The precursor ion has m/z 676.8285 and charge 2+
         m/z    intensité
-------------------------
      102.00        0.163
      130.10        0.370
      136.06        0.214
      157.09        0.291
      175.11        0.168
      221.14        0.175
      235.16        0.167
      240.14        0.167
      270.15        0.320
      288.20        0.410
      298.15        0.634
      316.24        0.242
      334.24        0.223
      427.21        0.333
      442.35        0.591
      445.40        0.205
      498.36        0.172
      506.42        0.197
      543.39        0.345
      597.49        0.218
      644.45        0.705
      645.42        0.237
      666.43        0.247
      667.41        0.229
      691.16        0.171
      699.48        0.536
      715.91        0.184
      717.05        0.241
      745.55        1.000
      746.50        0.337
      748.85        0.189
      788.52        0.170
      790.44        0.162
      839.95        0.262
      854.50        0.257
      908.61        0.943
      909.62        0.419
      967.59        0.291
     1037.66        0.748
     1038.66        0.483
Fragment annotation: y7 at 745.55 | y8 at 908.61 | y9 at 1037.66 | y6 at 644.45 | b2-H2O at 298.15 | y4 at 442.35 | y9 M+1 at 1038.66 | y8 M+1 at 909.62 | a2 at 288.20 | y5 at 543.39 | y7 M+1 at 746.50 | b3-H2O at 427.21 | b2 at 316.24 | y6 M+1 at 645.42 | Y immonium at 136.06 | b3 at 445.40 | y1 at 175.11
Best hit: EWEYTTTPLGR
Confidence in the match: 0.99
Modified residues: none | Mass error: +1.2 ppm | Share of listed intensity explained: 60% | Backbone bonds with an ion: 7 of 10 | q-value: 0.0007 | Species: Toxoplasma gondii | Precursor neutral mass: 1351.642 Da

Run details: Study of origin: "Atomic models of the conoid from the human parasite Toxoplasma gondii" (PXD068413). This one is from Toxoplasma gondii. Digestion: trypsin. Acquired on Orbitrap Eclipse. Expect fragment mass errors of up to 0.5 m/z.